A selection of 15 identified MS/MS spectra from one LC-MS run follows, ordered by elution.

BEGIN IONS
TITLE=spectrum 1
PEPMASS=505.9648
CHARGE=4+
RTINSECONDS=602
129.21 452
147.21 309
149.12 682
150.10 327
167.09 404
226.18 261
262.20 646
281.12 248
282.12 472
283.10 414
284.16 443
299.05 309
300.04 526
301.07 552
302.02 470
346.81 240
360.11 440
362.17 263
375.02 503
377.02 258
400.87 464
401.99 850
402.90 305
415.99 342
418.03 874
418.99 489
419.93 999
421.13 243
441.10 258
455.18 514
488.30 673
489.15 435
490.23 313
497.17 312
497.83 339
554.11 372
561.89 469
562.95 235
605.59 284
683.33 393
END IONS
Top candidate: SDHDVEESPC(+57.02)HHQTTNK
Conf.: very likely, 90%
Explained peaks: y1 (147.21); y3 (362.17); y9²⁺ (561.89); y9³⁺ (375.02); y10²⁺ (605.59); b4 (455.18); b6 (683.33); b8-H2O²⁺ or y11-H2O³⁺ (441.10); b5 or b14³⁺ (554.11)

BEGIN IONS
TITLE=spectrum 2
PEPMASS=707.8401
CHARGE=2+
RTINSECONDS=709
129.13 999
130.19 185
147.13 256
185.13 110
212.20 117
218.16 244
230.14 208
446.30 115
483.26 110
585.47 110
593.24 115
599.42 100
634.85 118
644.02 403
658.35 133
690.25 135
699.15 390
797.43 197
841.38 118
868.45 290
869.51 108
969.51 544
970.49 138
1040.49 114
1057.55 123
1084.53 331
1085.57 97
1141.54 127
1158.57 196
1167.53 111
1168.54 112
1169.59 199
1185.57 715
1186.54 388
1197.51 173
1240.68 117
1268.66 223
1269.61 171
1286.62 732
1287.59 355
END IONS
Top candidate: TQAHTQQNMVEK
Conf.: very likely, 90%
Explained peaks: y1 (147.13); y10 (1185.57); y10²⁺ (593.24); b2 (230.14); b9 (1040.49); b11 (1268.66); b11²⁺ (634.85); y1-H2O (129.13); y10-H2O (1167.53); y10-NH3 (1168.54); b2-H2O (212.20); a11 (1240.68); precursor-H2O²⁺ (699.15); y10+i (1186.54); b11+i (1269.61)

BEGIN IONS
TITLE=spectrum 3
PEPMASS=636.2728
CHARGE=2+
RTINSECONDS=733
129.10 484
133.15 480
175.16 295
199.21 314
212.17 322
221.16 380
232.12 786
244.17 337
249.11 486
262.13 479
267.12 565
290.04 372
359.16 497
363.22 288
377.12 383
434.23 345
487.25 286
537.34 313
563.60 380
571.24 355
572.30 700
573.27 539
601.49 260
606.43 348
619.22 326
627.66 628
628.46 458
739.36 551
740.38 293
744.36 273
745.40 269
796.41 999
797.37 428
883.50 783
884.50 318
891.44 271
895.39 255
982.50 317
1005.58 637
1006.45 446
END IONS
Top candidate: C(+57.02)ESVGPAHSDGR
Conf.: near certain, 99%
Explained peaks: y1 (175.16); y2 (232.12); y4 (434.23); y5 (571.24); y7 (739.36); y8 (796.41); y9 (895.39); y10 (982.50); b2 (290.04); b3 (377.12); b3-H2O (359.16); a1 (133.15); a2 (262.13); precursor-H2O²⁺ (627.66); y7+i (740.38); y8+i (797.37)

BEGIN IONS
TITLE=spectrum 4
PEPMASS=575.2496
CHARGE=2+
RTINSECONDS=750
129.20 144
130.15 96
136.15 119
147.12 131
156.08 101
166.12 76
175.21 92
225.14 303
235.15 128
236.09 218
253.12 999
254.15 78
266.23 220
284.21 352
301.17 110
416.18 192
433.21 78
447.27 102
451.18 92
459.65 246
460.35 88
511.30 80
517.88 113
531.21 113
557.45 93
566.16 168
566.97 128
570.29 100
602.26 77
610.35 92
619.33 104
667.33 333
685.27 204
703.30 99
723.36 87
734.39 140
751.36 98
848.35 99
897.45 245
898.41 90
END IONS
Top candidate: DHYDATYHK
Conf.: near certain, 99%
Explained peaks: y1 (147.12); y2 (284.21); y3 (447.27); y5 (619.33); y6 (734.39); y7 (897.45); y8²⁺ (517.88); b2 (253.12); b3 (416.18); b4 (531.21); b5 (602.26); b6 (703.30); y1-H2O (129.20); b2-H2O (235.15); b6-H2O (685.27); b7-H2O (848.35); a2 (225.14); y2-H2O or b4²⁺ (266.23); precursor-H2O²⁺ (566.16); Imm-Y (136.15); y7+i (898.41)

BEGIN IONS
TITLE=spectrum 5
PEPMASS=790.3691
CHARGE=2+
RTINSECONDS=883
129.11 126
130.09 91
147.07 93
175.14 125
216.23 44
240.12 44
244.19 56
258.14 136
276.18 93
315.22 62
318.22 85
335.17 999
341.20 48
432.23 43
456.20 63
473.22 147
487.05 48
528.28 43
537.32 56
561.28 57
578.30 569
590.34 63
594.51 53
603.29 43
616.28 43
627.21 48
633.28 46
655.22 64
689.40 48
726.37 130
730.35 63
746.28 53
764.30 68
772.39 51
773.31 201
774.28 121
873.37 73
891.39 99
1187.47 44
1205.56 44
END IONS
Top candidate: EGESDHHVVTNVEK
Conf.: near certain, 99%
Explained peaks: y1 (147.07); y2 (276.18); y5 (590.34); y6 (689.40); b6 (655.22); b8 (891.39); b11 (1205.56); b11²⁺ (603.29); y1-H2O (129.11); y2-H2O (258.14); b8-H2O (873.37); b11-H2O (1187.47); a6 (627.21); a7 (764.30)

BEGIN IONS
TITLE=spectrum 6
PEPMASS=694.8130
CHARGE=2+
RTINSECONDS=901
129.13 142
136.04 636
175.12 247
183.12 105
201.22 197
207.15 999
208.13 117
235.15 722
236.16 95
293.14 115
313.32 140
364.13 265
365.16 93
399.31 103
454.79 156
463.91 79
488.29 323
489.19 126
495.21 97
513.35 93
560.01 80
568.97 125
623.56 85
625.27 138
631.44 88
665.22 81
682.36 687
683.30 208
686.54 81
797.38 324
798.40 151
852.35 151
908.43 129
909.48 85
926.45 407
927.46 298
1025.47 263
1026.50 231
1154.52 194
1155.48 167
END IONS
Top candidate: AYEVEDGHGQQR
Conf.: near certain, 99%
Explained peaks: y1 (175.12); y4 (488.29); y5 (625.27); y6 (682.36); y7 (797.38); y7²⁺ (399.31); y8 (926.45); y8²⁺ (463.91); y9 (1025.47); y9²⁺ (513.35); y10 (1154.52); b2 (235.15); b3 (364.13); y6-NH3 (665.22); y8-H2O (908.43); y8-H2O²⁺ (454.79); a2 (207.15); Imm-Y (136.04); b3+i (365.16); y4+i (489.19); y6+i (683.30); y7+i (798.40); y8-H2O+i (909.48); y8+i (927.46); y10+i (1155.48)

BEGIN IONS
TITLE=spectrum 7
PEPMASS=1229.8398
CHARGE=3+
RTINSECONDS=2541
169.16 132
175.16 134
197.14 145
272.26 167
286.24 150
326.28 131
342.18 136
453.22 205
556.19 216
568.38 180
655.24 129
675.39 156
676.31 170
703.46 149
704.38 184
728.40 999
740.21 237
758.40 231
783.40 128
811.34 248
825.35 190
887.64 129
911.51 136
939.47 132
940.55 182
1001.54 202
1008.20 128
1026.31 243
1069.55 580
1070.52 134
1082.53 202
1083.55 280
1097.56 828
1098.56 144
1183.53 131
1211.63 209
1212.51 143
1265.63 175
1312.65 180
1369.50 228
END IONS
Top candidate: REPGGWGAGASAPVEDDSDAETYGEENDEQGNYSK
Conf.: very likely, 90%
Explained peaks: y5 (568.38); y7 (825.35); y8 (940.55); y10 (1183.53); y11 (1312.65); y12 (1369.50); b2 (286.24); b6²⁺ (342.18); b7 (740.21); b8 (811.34); b10 (939.47); b11 (1026.31); b12 (1097.56); a8 (783.40); a10 (911.51); a14 (1265.63); b22-H2O²⁺ or a12 (1069.55); b12+i (1098.56)

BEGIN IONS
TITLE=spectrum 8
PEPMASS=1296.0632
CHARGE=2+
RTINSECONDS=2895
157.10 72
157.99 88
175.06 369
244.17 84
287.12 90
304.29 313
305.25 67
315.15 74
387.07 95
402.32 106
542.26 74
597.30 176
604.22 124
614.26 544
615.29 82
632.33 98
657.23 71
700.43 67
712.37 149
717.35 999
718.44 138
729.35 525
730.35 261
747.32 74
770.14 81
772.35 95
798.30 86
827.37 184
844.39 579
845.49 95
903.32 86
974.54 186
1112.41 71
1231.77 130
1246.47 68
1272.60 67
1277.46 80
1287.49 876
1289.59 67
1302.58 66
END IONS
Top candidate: RSASPDDDLGSSNWEAADLGNEER
Conf.: near certain, 99%
Explained peaks: y1 (175.06); y2 (304.29); y5 (604.22); y6 (717.35); y8 (903.32); y9 (974.54); y11 (1289.59); b2 (244.17); b3 (315.15); b4 (402.32); b6 (614.26); b7 (729.35); b8 (844.39); b13 (1302.58); y1-H2O (157.10); y1-NH3 (157.99); y6-NH3 (700.43); y11-NH3 (1272.60); b6-NH3 (597.30); b7-NH3 (712.37); b8-NH3 (827.37); a3 or y2-NH3 (287.12); precursor-H2O²⁺ (1287.49); b6+i (615.29); y6+i (718.44); b7+i (730.35); b8+i (845.49)

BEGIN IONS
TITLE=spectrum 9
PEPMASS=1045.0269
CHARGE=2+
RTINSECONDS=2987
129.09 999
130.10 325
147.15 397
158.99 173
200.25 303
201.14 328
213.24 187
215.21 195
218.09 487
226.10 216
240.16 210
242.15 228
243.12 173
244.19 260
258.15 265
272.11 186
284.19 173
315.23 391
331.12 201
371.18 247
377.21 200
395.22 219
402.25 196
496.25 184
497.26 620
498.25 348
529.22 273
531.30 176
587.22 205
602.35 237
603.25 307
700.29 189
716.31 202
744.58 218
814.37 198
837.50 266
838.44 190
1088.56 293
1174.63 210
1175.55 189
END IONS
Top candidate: AKDVDKEEALQMEAEALAK
Conf.: near certain, 99%
Explained peaks: y1 (147.15); y2 (218.09); y3 (331.12); y4 (402.25); y5 (531.30); y6 (602.35); y9²⁺ (496.25); y11 (1174.63); b2 (200.25); b3 (315.23); b5 (529.22); b13²⁺ (744.58); y1-H2O (129.09); y2-NH3 (201.14); y11+i (1175.55)

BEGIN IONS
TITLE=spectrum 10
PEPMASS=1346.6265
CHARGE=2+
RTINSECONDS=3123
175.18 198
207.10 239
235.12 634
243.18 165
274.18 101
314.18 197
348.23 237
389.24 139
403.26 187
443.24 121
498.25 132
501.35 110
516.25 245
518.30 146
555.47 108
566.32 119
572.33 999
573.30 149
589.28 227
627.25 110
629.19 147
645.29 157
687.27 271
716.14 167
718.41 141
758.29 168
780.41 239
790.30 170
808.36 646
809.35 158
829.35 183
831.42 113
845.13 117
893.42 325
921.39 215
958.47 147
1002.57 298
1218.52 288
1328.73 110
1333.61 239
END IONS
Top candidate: IEDSEPHIPLIDDTDAEDDAPTKR
Conf.: very likely, 90%
Explained peaks: y1 (175.18); y4 (501.35); y5 (572.33); y6 (687.27); y9 (1002.57); y11 (1218.52); y12 (1333.61); b2 (243.18); b7 (808.36); b8 (921.39); b7-H2O (790.30); a7 (780.41); a8 (893.42); y5+i (573.30); b7+i (809.35)

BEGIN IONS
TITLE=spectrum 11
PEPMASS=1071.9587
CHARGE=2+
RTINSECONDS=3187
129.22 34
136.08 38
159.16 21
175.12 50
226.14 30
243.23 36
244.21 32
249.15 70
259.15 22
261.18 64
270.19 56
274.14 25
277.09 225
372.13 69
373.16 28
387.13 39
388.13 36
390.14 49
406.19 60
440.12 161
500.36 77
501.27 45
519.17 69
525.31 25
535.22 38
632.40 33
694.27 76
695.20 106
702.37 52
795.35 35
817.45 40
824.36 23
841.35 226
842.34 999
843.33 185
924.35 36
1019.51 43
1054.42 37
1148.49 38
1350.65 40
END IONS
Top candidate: LSSVMC(+57.02)DSDESDDSDILVR
Conf.: very likely, 90%
Explained peaks: y1 (175.12); y2 (274.14); y4 (500.36); y6 (702.37); y7 (817.45); y9 (1019.51); y10 (1148.49); y11²⁺ (632.40); y12 (1350.65); b3-H2O (270.19)

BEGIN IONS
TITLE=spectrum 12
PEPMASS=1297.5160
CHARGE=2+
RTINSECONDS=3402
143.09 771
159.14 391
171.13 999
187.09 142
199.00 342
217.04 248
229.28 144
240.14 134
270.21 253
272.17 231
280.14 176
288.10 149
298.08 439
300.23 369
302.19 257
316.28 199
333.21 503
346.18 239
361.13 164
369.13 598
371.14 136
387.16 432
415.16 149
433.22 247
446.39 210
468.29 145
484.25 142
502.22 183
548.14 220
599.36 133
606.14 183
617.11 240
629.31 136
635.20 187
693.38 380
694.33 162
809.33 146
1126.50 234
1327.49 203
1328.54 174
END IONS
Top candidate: AVESVDSSEESFSDSDDDSC(+57.02)LWK
Conf.: very likely, 90%
Explained peaks: y2 (333.21); y3 (446.39); y5 (693.38); y11 (1327.49); b2 (171.13); b3 (300.23); b4 (387.16); y2-NH3 (316.28); b4-H2O (369.13); b5-H2O (468.29); a2 (143.09); a3 (272.17); Imm-W (159.14); y5+i (694.33); y11+i (1328.54)

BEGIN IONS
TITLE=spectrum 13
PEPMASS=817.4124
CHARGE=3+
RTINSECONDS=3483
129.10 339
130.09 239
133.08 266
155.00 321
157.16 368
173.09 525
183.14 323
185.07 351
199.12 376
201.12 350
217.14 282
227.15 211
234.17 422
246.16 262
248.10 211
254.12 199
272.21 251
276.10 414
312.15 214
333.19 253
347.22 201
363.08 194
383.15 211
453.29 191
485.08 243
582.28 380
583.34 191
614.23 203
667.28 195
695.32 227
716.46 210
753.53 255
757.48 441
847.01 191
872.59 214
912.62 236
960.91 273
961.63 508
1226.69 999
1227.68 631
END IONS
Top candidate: SPSEEPPEEEIPKEDGILVLSR
Conf.: very likely, 90%
Explained peaks: y7 (757.48); y8 (872.59); y11 (1226.69); y11²⁺ (614.23); y16²⁺ (912.62); y17²⁺ (960.91); b2 (185.07); b3 (272.21); b4²⁺ (201.12); b3-H2O (254.12); b4-H2O (383.15); b13-H2O²⁺ (716.46); a2 or y1-H2O (157.16); y11+i (1227.68)

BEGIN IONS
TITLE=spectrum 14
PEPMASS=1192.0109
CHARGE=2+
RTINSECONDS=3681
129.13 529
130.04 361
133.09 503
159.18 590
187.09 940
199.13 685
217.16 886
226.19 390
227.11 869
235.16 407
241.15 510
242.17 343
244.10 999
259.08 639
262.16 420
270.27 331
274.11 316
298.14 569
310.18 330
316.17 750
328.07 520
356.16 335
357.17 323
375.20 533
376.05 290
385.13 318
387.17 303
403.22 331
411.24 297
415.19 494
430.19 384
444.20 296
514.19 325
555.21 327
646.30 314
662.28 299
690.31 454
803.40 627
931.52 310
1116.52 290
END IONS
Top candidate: KFVEWLQNAEEESESEGEEN
Conf.: very likely, 90%
Explained peaks: y1 (133.09); y2 (262.16); b3 (375.20); b5 (690.31); b6 (803.40); b7 (931.52); b9 (1116.52); b2-NH3 (259.08); a5 (662.28); Imm-W (159.18)

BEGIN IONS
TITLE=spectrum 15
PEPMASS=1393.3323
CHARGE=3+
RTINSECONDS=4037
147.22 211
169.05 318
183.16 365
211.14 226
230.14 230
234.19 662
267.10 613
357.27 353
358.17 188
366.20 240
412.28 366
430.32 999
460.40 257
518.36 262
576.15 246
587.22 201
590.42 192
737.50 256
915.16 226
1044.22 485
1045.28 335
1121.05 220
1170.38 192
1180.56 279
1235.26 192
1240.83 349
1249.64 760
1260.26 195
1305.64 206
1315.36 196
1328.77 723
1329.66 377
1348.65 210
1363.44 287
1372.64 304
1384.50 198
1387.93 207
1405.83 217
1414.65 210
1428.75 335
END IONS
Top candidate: EHVIDAFRPDVTSSSFQRPVNDMNIASGC(+57.02)PLFC(+57.02)PVSK
Conf.: very likely, 90%
Explained peaks: y1 (147.22); y2 (234.19); y4 (430.32); y5 (590.42); y6 (737.50); b2 (267.10); b3 (366.20); b10 (1180.56); b22²⁺ (1249.64); b23²⁺ (1315.36); b24²⁺ (1372.64); b24³⁺ (915.16); b25²⁺ (1428.75); y12-NH3 (1305.64); y22-H2O²⁺ (1260.26); b22-H2O²⁺ (1240.83); b24-H2O²⁺ (1363.44)

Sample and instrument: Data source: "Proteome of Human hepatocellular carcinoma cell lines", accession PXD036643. Source species: Homo sapiens. Sample details: run type: fraction series; strain: HCCLM3; material: cultured cells; health: hepatocellular carcinoma; medium: DMEM with 10% fetal bovine serum; extract: whole-cell lysate tryptic peptides, high-pH reversed-phase fractionated; fraction: 1. Proteolytic enzyme: trypsin. Data were collected with HCD fragmentation on Q Exactive HF. Low-resolution MS/MS; allow 0.5 m/z on fragment masses.